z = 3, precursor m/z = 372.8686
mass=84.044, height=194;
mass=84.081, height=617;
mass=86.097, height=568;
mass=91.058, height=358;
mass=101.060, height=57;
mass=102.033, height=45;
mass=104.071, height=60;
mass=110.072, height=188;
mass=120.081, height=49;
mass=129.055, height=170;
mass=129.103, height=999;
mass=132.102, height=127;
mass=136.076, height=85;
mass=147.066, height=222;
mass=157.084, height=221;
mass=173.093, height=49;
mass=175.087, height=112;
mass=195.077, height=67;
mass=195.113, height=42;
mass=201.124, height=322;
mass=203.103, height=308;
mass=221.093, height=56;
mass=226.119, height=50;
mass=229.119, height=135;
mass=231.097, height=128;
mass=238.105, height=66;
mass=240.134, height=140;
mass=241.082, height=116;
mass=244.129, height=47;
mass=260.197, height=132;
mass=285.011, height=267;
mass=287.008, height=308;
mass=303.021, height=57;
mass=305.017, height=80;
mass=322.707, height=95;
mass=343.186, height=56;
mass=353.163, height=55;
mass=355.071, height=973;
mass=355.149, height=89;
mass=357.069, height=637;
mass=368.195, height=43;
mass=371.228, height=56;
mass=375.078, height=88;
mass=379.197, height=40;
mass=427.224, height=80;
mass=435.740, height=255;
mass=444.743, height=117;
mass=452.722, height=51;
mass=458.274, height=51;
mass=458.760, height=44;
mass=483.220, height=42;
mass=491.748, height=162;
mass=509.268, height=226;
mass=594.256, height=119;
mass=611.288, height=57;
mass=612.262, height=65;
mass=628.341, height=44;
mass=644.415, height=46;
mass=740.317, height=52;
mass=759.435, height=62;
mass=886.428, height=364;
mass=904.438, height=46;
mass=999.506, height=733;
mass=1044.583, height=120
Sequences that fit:
1. VEEDKQQKI 0.99
Calculated monoisotopic mass: 1115.5823 Da; Precursor error: +1.5 ppm; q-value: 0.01; Protein: Calcium homeostasis endoplasmic reticulum protein (CHERP, Q8IWX8); Position in protein: 252-260
Ion assignments: immonium E-H2O = 84.044; immonium K-NH3 = 84.081; immonium L/I = 86.097; y1 = 132.102; a2 = 201.124; b2 = 229.119; y2 = 260.197; y5 2+ = 322.707; y3-NH3 = 371.228; y7-H2O 2+ = 435.740; y7 2+ = 444.743; y8 2+ = 509.268; y5 = 644.415; y6 = 759.435; y8-H2O = 999.506

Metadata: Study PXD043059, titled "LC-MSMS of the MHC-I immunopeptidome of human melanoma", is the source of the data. Material from Homo sapiens was analysed. The sample: extract: MHC class I immunoprecipitated peptides. The analysis was done without digesting the sample with a protease. Acquisition was done on orbitrap.